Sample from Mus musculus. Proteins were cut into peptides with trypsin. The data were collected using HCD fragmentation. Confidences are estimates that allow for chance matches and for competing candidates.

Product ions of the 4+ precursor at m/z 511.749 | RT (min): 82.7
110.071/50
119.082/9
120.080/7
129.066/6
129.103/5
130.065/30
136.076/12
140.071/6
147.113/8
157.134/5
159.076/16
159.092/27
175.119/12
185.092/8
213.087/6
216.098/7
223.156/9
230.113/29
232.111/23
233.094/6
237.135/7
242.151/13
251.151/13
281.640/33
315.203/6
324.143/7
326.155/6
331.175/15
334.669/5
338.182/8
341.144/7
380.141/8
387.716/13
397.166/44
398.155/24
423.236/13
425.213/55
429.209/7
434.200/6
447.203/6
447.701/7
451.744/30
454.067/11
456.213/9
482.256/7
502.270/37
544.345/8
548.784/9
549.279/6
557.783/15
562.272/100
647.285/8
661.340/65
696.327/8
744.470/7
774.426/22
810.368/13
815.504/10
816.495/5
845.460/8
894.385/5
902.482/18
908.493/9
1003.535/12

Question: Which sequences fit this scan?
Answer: C[+57.0215]VHIWNTQSGSLVHSYR
Probability: 0.99

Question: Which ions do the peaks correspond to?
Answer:
* 110.071 = imm(H)
* 136.076 = imm(Y)
* 159.092 = imm(W)
* 175.119 = y1
* 216.098 = internal NT
* 223.156 = internal HI-CO
* 230.113 = internal TQ
* 232.111 = a2
* 237.135 = internal VH
* 251.151 = internal HI
* 281.640 = y4++
* 331.175 = y5++
* 338.182 = y2
* 387.716 = y6++
* 397.166 = b3
* 425.213 = y3
* 447.203 = b7-H2O++
* 447.701 = b7-NH3++
* 456.213 = b7++
* 562.272 = y4
* 661.340 = y5
* 696.327 = b5
* 774.426 = y6
* 810.368 = b6
* 894.385 = b7-NH3

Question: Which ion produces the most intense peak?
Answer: Identity of m/z 562.272: y4 - the last 4 residues (HSYR), charge 1+.